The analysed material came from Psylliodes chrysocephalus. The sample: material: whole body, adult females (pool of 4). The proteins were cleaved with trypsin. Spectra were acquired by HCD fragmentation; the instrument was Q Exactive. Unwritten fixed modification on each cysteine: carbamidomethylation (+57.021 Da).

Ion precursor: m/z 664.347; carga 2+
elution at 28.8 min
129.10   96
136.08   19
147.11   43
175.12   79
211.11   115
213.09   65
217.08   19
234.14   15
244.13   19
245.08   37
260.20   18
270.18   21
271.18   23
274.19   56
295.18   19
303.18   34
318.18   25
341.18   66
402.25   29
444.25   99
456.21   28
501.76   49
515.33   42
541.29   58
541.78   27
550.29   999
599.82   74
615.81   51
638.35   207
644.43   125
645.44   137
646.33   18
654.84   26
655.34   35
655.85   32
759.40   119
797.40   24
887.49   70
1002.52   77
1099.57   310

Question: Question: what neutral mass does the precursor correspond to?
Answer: Taking the proton mass 1.00728 off the m/z and then multiplying by 2 gives 1326.679 Da.

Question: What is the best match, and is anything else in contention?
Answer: [Acetyl]-SVPDKDELVQR [near certain]

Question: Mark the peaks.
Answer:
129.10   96 none
136.08   19 none
147.11   43 none
175.12   79 y1
211.11   115 b2-H2O
213.09   65 int PD
217.08   19 int DE-CO
234.14   15 none
244.13   19 int DK
245.08   37 int DE
260.20   18 none
270.18   21 none
271.18   23 none
274.19   56 none
295.18   19 none
303.18   34 y2
318.18   25 none
341.18   66 int PDK
402.25   29 y3
444.25   99 y7^2
456.21   28 int PDKD
501.76   49 y8^2
515.33   42 y4
541.29   58 y9-H2O^2
541.78   27 y9-NH3^2
550.29   999 y9^2
599.82   74 y10^2
615.81   51 none
638.35   207 none
644.43   125 none
645.44   137 none
646.33   18 none
654.84   26 none
655.34   35 p-H2O^2
655.85   32 none
759.40   119 y6
797.40   24 none
887.49   70 y7
1002.52   77 y8
1099.57   310 y9

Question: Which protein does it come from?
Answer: 14-3-3 protein zeta (PSYICH_LOCUS4650, A0A9P0G654), residues 2 to 12.